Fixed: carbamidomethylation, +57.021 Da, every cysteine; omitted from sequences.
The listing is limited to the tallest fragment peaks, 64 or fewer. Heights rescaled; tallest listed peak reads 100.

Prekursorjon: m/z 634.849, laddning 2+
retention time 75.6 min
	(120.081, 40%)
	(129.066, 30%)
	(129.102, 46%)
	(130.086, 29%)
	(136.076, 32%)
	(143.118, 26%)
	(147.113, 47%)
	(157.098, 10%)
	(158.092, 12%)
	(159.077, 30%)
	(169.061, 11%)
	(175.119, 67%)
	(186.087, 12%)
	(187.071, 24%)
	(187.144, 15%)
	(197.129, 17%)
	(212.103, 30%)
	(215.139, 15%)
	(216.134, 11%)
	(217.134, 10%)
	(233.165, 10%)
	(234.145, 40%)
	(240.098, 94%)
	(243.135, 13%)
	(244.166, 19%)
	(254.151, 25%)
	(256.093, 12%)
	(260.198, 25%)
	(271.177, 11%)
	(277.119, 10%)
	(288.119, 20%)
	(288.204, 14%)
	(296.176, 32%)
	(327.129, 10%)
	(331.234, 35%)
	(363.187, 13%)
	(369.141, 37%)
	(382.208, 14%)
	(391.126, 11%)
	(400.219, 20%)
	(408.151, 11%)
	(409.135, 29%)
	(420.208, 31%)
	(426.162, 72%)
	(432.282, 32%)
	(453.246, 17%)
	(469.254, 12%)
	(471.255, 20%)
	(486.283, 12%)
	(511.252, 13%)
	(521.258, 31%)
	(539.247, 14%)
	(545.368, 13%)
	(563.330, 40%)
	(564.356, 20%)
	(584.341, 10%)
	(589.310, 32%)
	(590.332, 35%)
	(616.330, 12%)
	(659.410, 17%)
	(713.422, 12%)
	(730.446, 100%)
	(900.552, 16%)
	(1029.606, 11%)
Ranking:
- (pyro)-QQEGIANITALK | very strong, 99%
PTMs: cyclisation to pyroglutamate on the N-terminus; Theoretical neutral mass: 1267.6772 Da; Share of listed intensity explained: 44%; Backbone bonds with an ion: 10 of 11; Protein match: Spectrin alpha chain, non-erythrocytic 1 (SPTAN1, Q13813); Taxon: Homo sapiens; Measured neutral mass: 1267.683 Da; Stretches of unproven order: Q1-Q2
Explained peaks: 147.11 (y1), 260.20 (y2), 331.23 (y3), 432.28 (y4), 545.37 (y5), 659.41 (y6), 730.45 (y7), 900.55 (y9), 1029.61 (y10), 240.10 (b2), 369.14 (b3), 426.16 (b4), 539.25 (b5), 129.10 (y1-H2O), 130.09 (y1-NH3), 713.42 (y7-NH3), 408.15 (b4-H2O), 409.14 (b4-NH3), 212.10 (a2), 511.25 (a5), 400.22 (int. ANIT)

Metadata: The sample was sourced from Homo sapiens. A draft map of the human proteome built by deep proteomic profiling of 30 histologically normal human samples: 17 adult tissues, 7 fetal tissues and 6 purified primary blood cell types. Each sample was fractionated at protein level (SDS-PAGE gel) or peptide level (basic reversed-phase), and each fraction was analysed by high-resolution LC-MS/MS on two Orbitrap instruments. Sample conditions: clinical group: histologically normal; time: fetal; material: brain; extract: basic reversed-phase peptide fractionation; method: basic reversed-phase fractionation, LTQ Orbitrap Elite; fraction: 04. The experiment used HCD for fragmentation.